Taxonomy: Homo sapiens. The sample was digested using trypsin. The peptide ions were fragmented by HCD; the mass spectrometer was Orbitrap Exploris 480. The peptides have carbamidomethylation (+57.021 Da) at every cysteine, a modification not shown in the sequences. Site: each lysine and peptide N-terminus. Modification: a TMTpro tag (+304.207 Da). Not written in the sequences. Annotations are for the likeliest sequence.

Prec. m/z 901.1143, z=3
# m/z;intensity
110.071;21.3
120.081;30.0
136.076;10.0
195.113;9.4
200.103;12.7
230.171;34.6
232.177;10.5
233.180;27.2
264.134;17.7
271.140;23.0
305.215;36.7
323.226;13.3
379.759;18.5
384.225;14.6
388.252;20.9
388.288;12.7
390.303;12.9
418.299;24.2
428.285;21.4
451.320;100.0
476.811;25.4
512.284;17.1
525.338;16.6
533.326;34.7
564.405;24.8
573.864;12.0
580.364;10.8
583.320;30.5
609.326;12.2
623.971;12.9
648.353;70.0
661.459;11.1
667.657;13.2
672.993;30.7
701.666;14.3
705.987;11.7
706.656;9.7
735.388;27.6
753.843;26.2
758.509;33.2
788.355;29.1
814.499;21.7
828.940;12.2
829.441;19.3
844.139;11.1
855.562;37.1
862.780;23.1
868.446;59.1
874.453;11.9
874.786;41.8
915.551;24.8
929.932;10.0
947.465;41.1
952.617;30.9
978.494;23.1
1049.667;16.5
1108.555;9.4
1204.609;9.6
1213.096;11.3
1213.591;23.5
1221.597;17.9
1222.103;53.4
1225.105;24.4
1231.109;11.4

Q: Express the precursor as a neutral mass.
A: Result 2700.321 Da; calc: (m/z − 1.00728) × 3.

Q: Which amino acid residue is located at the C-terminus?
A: K = lysine.

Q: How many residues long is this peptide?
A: Residues: 17.

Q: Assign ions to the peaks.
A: y1 at 451.32; y2 at 564.41; y4 at 814.50; y5 at 915.55; b1 at 418.30; b2 at 533.33; b3 at 648.35; b4 at 735.39; b6 at 947.47; b10++ at 753.84; y11-H3PO4++ at 828.94; y14-H3PO4++ at 978.49; b11-H3PO4++ at 788.36; a1 at 390.30; p-H3PO4+++ at 868.45; immonium Y at 136.08; whole tag at 305.22; y11-H3PO4++ isotope at 829.44

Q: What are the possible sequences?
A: LDDSPDQCRDS(+79.97)ITSYLK, probability 0.90

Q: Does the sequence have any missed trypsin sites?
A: Count: 1. Location: after R9.

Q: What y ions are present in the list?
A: y1, y2, y4 and y5.

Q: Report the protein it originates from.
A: Ankyrin-3 (ANK3, Q12955), residues 4226 to 4242.

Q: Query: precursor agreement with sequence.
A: From the calculated m/z, 901.1060, an error of +9.2 ppm follows.